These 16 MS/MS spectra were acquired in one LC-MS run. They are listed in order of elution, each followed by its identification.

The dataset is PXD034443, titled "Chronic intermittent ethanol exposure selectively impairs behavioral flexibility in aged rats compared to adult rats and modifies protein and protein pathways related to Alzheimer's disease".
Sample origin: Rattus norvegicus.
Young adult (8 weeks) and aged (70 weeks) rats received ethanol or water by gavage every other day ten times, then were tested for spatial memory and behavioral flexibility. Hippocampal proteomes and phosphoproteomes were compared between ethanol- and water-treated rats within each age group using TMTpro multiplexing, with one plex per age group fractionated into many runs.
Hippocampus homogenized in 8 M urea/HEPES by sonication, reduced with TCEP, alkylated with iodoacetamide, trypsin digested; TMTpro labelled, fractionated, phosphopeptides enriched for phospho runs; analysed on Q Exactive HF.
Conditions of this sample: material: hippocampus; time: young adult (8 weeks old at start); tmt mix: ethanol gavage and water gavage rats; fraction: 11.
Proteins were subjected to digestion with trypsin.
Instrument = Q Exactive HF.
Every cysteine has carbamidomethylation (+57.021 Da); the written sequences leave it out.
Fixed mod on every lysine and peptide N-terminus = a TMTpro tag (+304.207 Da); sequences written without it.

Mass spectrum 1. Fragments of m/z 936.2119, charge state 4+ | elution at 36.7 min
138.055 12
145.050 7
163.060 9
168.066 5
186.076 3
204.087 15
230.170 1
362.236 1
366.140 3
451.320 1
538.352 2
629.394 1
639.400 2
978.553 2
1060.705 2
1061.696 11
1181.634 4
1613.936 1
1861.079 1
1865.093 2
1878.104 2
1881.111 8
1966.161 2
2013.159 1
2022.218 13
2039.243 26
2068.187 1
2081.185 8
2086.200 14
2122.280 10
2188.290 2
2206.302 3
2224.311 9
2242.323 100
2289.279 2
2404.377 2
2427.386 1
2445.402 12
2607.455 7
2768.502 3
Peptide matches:
1) GPGIKPN(HexNAc2Hex8)QTSK: 90%
Error: +0.4 ppm; Bond coverage: 6 of 10
Fragment assignments: {"138.06": "ox HexNAc fragment", "168.07": "ox HexNAc-2H2O", "186.08": "ox HexNAc-H2O", "204.09": "ox HexNAc", "362.24": "b1", "366.14": "ox HexHexNAc", "451.32": "y1", "538.35": "y2", "629.39": "b4", "639.40": "y3", "978.55": "y6", "1061.70": "b5", "2039.24": "Y0", "2242.32": "Y1", "2445.40": "Y2", "2607.46": "Y3"}

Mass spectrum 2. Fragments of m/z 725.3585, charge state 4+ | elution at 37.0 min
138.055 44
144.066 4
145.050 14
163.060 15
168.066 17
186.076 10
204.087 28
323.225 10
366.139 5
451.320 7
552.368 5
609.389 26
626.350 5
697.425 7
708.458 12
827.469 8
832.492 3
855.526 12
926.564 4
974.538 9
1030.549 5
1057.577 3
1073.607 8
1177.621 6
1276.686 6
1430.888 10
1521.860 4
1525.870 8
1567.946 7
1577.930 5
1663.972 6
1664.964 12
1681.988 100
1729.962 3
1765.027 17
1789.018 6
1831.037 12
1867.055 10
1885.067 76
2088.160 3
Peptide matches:
1) N(HexNAc2Hex5)HSLAFVGTK: 90%
Error: +0.4 ppm; Bond coverage: 6 of 9; Source protein: Plexin-A4 (Plxna4, D3ZES7); Residues: 441-450
Fragment assignments: {"138.06": "ox HexNAc fragment", "144.07": "ox HexNAc fragment", "168.07": "ox HexNAc-2H2O", "186.08": "ox HexNAc-H2O", "204.09": "ox HexNAc", "366.14": "ox HexHexNAc", "451.32": "y1", "552.37": "y2", "609.39": "y3", "708.46": "y4", "827.47": "b5", "855.53": "y5", "926.56": "y6", "974.54": "b6", "1073.61": "b7", "1681.99": "Y0", "1885.07": "Y1", "2088.16": "Y2"}

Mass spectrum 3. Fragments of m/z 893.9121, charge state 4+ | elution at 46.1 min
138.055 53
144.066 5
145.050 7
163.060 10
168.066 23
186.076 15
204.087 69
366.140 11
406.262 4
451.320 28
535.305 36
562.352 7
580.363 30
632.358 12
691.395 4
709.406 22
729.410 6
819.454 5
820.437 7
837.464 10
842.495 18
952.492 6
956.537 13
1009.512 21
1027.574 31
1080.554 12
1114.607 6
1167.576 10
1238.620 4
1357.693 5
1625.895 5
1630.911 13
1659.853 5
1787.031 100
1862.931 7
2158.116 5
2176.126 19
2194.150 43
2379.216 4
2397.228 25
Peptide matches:
1) TEPPLN(HexNAc2Hex6)ASAGDQEEK: 90%
Error: +0.7 ppm; Bond coverage: 14 of 14; Source protein: Hypoxia up-regulated protein 1 (Hyou1, Q63617); Residues: 926-940
Fragment assignments: {"138.06": "ox HexNAc fragment", "144.07": "ox HexNAc fragment", "168.07": "ox HexNAc-2H2O", "186.08": "ox HexNAc-H2O", "204.09": "ox HexNAc", "366.14": "ox HexHexNAc", "406.26": "b1", "451.32": "y1", "535.31": "b2", "562.35": "y2-H2O", "580.36": "y2", "632.36": "b3", "691.40": "y3-H2O", "709.41": "y3", "729.41": "b4", "819.45": "y4-H2O", "820.44": "y4-NH3", "837.46": "y4", "842.50": "b5", "952.49": "y5", "956.54": "b6", "1009.51": "y6", "1027.57": "b7", "1080.55": "y7", "1114.61": "b8", "1167.58": "y8", "1238.62": "y9", "1357.69": "b11", "1659.85": "y13", "2194.15": "Y0", "2397.23": "Y1"}

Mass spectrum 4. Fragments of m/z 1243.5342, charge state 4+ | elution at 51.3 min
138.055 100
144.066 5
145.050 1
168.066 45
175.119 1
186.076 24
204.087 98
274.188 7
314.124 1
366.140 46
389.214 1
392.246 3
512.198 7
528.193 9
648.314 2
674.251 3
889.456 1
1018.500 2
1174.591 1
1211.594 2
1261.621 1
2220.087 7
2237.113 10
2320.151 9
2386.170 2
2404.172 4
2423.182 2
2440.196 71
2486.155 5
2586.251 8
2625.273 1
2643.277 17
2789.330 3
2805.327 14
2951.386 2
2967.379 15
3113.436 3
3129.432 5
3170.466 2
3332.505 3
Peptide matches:
1) SPQSNGTSGVEQICVDVR with an N-glycan of about 2733 Da, composition not settled, taking the precursor as the M+1 isotope peak: 90%
Fragment assignments: {"138.06": "ox HexNAc fragment", "144.07": "ox HexNAc fragment", "168.07": "ox HexNAc-2H2O", "175.12": "y1", "186.08": "ox HexNAc-H2O", "204.09": "ox HexNAc", "274.19": "y2", "366.14": "ox HexHexNAc", "389.21": "y3", "392.25": "b1", "512.20": "ox HexHexNAcFuc", "528.19": "ox Hex2HexNAc", "648.31": "y5", "889.46": "y7", "1018.50": "y8", "1174.59": "y10", "1261.62": "y11", "2237.11": "Y0", "2440.20": "Y1", "2586.25": "Y1+Fuc", "2643.28": "Y2", "2789.33": "Y2+Fuc", "2805.33": "Y3", "2967.38": "Y4", "3129.43": "Y5"}

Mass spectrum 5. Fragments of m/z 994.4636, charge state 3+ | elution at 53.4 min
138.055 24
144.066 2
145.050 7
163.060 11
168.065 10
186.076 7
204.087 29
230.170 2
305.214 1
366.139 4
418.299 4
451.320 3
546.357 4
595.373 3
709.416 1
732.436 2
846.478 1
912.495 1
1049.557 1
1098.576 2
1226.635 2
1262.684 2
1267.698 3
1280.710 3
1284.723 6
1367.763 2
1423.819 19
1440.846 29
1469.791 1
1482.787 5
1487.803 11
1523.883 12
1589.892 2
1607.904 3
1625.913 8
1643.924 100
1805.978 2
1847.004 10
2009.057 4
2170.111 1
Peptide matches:
1) LQWN(HexNAc2Hex7)GSK: 90%
Error: +0.8 ppm; Bond coverage: 5 of 6; Source protein: Sodium channel regulatory subunit beta-3 (Scn3b, Q9JK00); Residues: 92-98
Fragment assignments: {"138.06": "ox HexNAc fragment", "144.07": "ox HexNAc fragment", "168.07": "ox HexNAc-2H2O", "186.08": "ox HexNAc-H2O", "204.09": "ox HexNAc", "305.21": "intact tag", "366.14": "ox HexHexNAc", "418.30": "b1", "451.32": "y1", "546.36": "b2", "595.37": "y3", "709.42": "y4", "732.44": "b3", "846.48": "b4", "1440.85": "Y0", "1643.92": "Y1", "1847.00": "Y2", "2009.06": "Y3"}

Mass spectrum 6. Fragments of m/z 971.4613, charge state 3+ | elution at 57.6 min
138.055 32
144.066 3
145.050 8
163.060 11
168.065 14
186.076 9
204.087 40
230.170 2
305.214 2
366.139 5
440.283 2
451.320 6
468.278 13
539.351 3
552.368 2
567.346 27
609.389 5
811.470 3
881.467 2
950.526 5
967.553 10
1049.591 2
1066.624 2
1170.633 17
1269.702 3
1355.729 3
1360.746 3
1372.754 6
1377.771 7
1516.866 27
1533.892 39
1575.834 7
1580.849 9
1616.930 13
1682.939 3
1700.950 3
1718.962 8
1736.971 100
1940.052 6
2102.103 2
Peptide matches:
1) YVPFN(HexNAc2Hex6)GTK: 90%
Error: +0.5 ppm; Bond coverage: 6 of 7; Source protein: Neurofascin (Nfasc, P97685); Residues: 862-869
Fragment assignments: {"138.06": "ox HexNAc fragment", "144.07": "ox HexNAc fragment", "168.07": "ox HexNAc-2H2O", "186.08": "ox HexNAc-H2O", "204.09": "ox HexNAc", "305.21": "intact tag", "366.14": "ox HexHexNAc", "440.28": "a1", "451.32": "y1", "468.28": "b1", "539.35": "a2", "552.37": "y2", "567.35": "b2", "609.39": "y3", "811.47": "b4", "950.53": "y6-NH3", "967.55": "y6", "1049.59": "y7-NH3", "1066.62": "y7", "1533.89": "Y0", "1736.97": "Y1", "1940.05": "Y2", "2102.10": "Y3"}

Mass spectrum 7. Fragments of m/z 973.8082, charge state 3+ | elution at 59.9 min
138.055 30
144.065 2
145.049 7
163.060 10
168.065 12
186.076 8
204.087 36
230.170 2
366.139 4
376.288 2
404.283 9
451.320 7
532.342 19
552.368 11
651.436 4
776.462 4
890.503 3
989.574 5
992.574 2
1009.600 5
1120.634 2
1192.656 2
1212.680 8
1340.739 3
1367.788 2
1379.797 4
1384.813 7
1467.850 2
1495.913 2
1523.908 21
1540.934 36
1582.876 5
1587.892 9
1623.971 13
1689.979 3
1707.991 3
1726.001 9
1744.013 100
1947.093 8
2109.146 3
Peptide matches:
1) VQPFN(HexNAc2Hex6)VTK: 90%
Error: +0.0 ppm; Bond coverage: 6 of 7; Source protein: Lysosome-associated membrane glycoprotein 2 (Lamp2, P17046); Residues: 353-360
Fragment assignments: {"138.06": "ox HexNAc fragment", "144.07": "ox HexNAc fragment", "168.07": "ox HexNAc-2H2O", "186.08": "ox HexNAc-H2O", "204.09": "ox HexNAc", "366.14": "ox HexHexNAc", "376.29": "a1", "404.28": "b1", "451.32": "y1", "532.34": "b2", "552.37": "y2", "651.44": "y3", "776.46": "b4", "890.50": "b5", "989.57": "b6", "992.57": "y6-NH3", "1009.60": "y6", "1120.63": "y7-NH3", "1540.93": "Y0", "1744.01": "Y1", "1947.09": "Y2", "2109.15": "Y3"}

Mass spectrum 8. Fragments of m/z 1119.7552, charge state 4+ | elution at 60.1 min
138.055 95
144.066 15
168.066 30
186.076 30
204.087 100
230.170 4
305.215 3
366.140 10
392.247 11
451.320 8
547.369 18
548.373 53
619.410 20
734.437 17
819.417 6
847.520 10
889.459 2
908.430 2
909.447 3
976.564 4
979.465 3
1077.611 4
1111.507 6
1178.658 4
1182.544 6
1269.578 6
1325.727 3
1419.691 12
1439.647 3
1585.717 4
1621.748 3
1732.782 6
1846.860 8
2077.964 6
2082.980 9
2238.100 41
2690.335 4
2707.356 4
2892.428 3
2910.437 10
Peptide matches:
1) GTNESDASSTQFTTEIDAPK with an N-glycan of about 1769 Da, composition not settled: 90%
Fragment assignments: {"138.06": "ox HexNAc fragment", "144.07": "ox HexNAc fragment", "168.07": "ox HexNAc-2H2O", "186.08": "ox HexNAc-H2O", "204.09": "ox HexNAc", "305.22": "intact tag", "366.14": "ox HexHexNAc", "451.32": "y1", "548.37": "y2", "619.41": "y3", "734.44": "y4", "847.52": "y5", "908.43": "b6", "976.56": "y6", "979.47": "b7", "1077.61": "y7", "1178.66": "y8", "1325.73": "y9", "2707.36": "Y0", "2910.44": "Y1"}

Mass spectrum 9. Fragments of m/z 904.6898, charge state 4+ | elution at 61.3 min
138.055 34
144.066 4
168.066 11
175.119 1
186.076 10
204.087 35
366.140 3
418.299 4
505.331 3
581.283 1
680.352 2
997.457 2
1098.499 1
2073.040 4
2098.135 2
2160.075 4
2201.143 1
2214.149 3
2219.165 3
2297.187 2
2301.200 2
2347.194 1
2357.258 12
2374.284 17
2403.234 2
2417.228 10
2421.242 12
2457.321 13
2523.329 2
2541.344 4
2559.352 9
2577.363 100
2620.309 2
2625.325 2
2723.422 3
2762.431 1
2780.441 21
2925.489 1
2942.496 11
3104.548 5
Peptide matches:
1) ISPGKN(HexNAc3Hex3Fuc1)ATGMEVGWYR: 90%
Error: -0.1 ppm; Bond coverage: 7 of 15; Source protein: Myelin-oligodendrocyte glycoprotein (Mog, Q63345); Residues: 53-68
Fragment assignments: {"138.06": "ox HexNAc fragment", "144.07": "ox HexNAc fragment", "168.07": "ox HexNAc-2H2O", "175.12": "y1", "186.08": "ox HexNAc-H2O", "204.09": "ox HexNAc", "366.14": "ox HexHexNAc", "418.30": "b1", "505.33": "b2", "581.28": "y4", "680.35": "y5", "997.46": "y8", "1098.50": "y9", "2374.28": "Y0", "2577.36": "Y1", "2723.42": "Y1+Fuc", "2780.44": "Y2", "2942.50": "Y3", "3104.55": "Y4"}

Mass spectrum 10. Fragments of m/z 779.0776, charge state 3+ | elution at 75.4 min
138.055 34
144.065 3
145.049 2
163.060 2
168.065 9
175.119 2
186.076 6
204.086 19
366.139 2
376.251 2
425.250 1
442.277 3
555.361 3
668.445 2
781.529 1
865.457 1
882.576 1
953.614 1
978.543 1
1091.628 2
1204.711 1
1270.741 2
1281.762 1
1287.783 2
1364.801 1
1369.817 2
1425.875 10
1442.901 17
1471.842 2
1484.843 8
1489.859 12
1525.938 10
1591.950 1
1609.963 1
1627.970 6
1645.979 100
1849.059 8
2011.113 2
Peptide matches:
1) AN(HexNAc2Hex3)ATLLLGPLR: 90%
Error: -0.2 ppm; Bond coverage: 8 of 10; Source protein: Neurocan core protein (Ncan, P55067); Residues: 120-130
Fragment assignments: {"138.06": "ox HexNAc fragment", "144.07": "ox HexNAc fragment", "168.07": "ox HexNAc-2H2O", "175.12": "y1", "186.08": "ox HexNAc-H2O", "204.09": "ox HexNAc", "366.14": "ox HexHexNAc", "376.25": "b1", "425.25": "y4-NH3", "442.28": "y4", "555.36": "y5", "668.45": "y6", "781.53": "y7", "882.58": "y8", "953.61": "y9", "1442.90": "Y0", "1645.98": "Y1", "1849.06": "Y2", "2011.11": "Y3"}

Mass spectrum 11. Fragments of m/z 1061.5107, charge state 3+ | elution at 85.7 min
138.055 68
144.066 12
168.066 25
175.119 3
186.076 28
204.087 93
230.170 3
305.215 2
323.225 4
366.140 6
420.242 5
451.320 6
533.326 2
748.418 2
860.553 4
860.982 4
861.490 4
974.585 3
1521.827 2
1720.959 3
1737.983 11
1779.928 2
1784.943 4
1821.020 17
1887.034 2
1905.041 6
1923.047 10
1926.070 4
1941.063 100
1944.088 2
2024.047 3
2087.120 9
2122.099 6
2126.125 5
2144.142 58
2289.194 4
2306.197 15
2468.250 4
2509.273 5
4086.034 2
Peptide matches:
1) DITNLIN(HexNAc4Hex3Fuc1)NTFIR: 90%
Error: +0.6 ppm; Bond coverage: 5 of 11; Source protein: Sortilin (Sort1, O54861); Residues: 154-165
Fragment assignments: {"138.06": "ox HexNAc fragment", "144.07": "ox HexNAc fragment", "168.07": "ox HexNAc-2H2O", "175.12": "y1", "186.08": "ox HexNAc-H2O", "204.09": "ox HexNAc", "305.22": "intact tag", "366.14": "ox HexHexNAc", "420.24": "b1", "533.33": "b2", "748.42": "b4", "974.59": "b6", "1737.98": "Y0", "1941.06": "Y1", "2087.12": "Y1+Fuc", "2144.14": "Y2", "2306.20": "Y3", "2468.25": "Y4"}

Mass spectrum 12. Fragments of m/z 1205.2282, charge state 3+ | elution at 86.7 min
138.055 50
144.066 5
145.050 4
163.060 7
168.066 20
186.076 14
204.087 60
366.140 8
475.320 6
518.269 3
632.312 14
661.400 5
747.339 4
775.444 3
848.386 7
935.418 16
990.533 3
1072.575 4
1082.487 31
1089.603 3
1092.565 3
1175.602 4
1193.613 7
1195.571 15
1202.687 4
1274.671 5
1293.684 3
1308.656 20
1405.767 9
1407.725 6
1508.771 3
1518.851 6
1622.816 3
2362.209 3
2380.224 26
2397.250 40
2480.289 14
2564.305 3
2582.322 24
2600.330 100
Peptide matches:
1) GLWN(HexNAc2Hex5)NTVLIFSTDNGGQTR: 90%
Error: -0.3 ppm; Bond coverage: 13 of 18; Source protein: Arylsulfatase B (Arsb, P50430); Residues: 283-301
Fragment assignments: {"138.06": "ox HexNAc fragment", "144.07": "ox HexNAc fragment", "168.07": "ox HexNAc-2H2O", "186.08": "ox HexNAc-H2O", "204.09": "ox HexNAc", "366.14": "ox HexHexNAc", "475.32": "b2", "518.27": "y5", "632.31": "y6", "661.40": "b3", "747.34": "y7", "775.44": "b4", "848.39": "y8", "935.42": "y9", "990.53": "b6", "1072.58": "b7-NH3", "1082.49": "y10", "1089.60": "b7", "1195.57": "y11", "1202.69": "b8", "1308.66": "y12", "1407.73": "y13", "1508.77": "y14", "1622.82": "y15", "2397.25": "Y0", "2600.33": "Y1"}

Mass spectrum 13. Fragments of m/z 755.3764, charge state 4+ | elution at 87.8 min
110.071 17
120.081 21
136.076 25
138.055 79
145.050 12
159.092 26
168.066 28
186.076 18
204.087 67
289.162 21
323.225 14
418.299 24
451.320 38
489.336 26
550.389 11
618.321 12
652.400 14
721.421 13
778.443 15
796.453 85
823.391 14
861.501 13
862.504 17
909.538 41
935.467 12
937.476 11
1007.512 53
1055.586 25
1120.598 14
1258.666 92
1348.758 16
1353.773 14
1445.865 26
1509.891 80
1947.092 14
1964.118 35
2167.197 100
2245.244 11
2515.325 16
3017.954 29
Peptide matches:
1) LAYSGIPLN(HexNAc2Hex4)LTLDNR: 90%
Error: +0.0 ppm; Bond coverage: 7 of 14; Source protein: Gamma-aminobutyric acid receptor subunit beta-3 (Gabrb3, P63079); Residues: 97-111
Fragment assignments: {"136.08": "imm Y", "138.06": "ox HexNAc fragment", "168.07": "ox HexNAc-2H2O", "186.08": "ox HexNAc-H2O", "204.09": "ox HexNAc", "289.16": "y2", "418.30": "b1", "489.34": "b2", "618.32": "y5", "652.40": "b3", "721.42": "b4-H2O", "778.44": "b5-H2O", "796.45": "b5", "909.54": "b6", "1055.59": "y9", "1964.12": "Y0", "2167.20": "Y1"}

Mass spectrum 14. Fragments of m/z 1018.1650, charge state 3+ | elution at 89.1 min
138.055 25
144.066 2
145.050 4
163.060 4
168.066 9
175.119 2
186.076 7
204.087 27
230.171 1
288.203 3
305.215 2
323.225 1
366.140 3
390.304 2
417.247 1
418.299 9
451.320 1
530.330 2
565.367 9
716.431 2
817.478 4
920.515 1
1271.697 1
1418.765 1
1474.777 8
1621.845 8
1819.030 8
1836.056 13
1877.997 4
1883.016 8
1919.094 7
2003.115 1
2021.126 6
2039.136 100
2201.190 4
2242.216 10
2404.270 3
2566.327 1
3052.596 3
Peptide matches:
1) IFPSGN(HexNAc2Hex5)VTSVLELR: 90%
Error: +0.8 ppm; Bond coverage: 9 of 13; Source protein: Teneurin transmembrane protein 3 (Tenm3, A0ABK0M886); Residues: 1211-1224
Fragment assignments: {"138.06": "ox HexNAc fragment", "144.07": "ox HexNAc fragment", "168.07": "ox HexNAc-2H2O", "175.12": "y1", "186.08": "ox HexNAc-H2O", "204.09": "ox HexNAc", "288.20": "y2", "305.22": "intact tag", "366.14": "ox HexHexNAc", "390.30": "a1", "417.25": "y3", "418.30": "b1", "530.33": "y4", "565.37": "b2", "716.43": "y6", "817.48": "y7", "920.52": "b6", "1271.70": "y12", "1418.77": "y13", "1836.06": "Y0", "2039.14": "Y1", "2242.22": "Y2", "2404.27": "Y3", "2566.33": "Y4"}

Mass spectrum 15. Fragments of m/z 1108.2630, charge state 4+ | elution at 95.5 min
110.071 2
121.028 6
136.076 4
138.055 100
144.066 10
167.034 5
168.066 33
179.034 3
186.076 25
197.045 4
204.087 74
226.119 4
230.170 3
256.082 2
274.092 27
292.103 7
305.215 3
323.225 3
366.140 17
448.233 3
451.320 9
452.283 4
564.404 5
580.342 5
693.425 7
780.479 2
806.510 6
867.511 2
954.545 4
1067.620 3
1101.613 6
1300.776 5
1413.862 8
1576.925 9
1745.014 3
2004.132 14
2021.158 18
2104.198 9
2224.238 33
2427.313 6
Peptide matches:
1) FQLLN(HexNAc5Hex5NeuAc2)FSSSELK as its M+1 isotope: 90%
Bond coverage: 10 of 11; Source protein: Cell adhesion molecule 1 (Cadm1, Q6AYP5); Residues: 100-111
Fragment assignments: {"138.06": "ox HexNAc fragment", "144.07": "ox HexNAc fragment", "168.07": "ox HexNAc-2H2O", "186.08": "ox HexNAc-H2O", "204.09": "ox HexNAc", "274.09": "ox NeuAc-H2O", "292.10": "ox NeuAc", "305.22": "intact tag", "366.14": "ox HexHexNAc", "451.32": "y1", "452.28": "b1", "564.40": "y2", "580.34": "b2", "693.43": "b3", "780.48": "y4", "806.51": "b4", "867.51": "y5", "954.55": "y6", "1067.62": "b6", "1101.61": "y7", "2021.16": "Y0", "2224.24": "Y1", "2427.31": "Y2"}

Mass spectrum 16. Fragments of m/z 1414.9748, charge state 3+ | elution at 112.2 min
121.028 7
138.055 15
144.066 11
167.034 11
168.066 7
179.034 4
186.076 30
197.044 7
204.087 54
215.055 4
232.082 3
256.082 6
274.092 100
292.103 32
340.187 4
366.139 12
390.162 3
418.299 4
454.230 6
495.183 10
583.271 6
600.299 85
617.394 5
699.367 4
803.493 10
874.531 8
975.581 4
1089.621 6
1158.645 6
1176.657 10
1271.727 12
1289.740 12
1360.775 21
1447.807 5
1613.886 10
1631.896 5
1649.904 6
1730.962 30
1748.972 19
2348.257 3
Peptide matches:
1) IQASVATNSIASTTVPLENQ and O-linked sugar of composition HexNAc2Hex2NeuAc4 (+1894.646 Da), position not fixed by the fragments: 90%
Fragment assignments: {"138.06": "ox HexNAc fragment", "144.07": "ox HexNAc fragment", "168.07": "ox HexNAc-2H2O", "186.08": "ox HexNAc-H2O", "204.09": "ox HexNAc", "274.09": "ox NeuAc-H2O", "292.10": "ox NeuAc", "340.19": "internal PLE", "366.14": "ox HexHexNAc", "390.16": "y3", "418.30": "b1", "454.23": "internal PLEN", "583.27": "y5-NH3", "600.30": "y5", "617.39": "b3", "699.37": "y6", "803.49": "b5", "874.53": "b6", "975.58": "b7", "1089.62": "b8", "1158.65": "b9-H2O", "1176.66": "b9", "1271.73": "b10-H2O", "1289.74": "b10", "1360.78": "b11", "1447.81": "b12", "1631.90": "b14-H2O", "1649.90": "b14", "1730.96": "b15-H2O", "1748.97": "b15", "2348.26": "Y0"}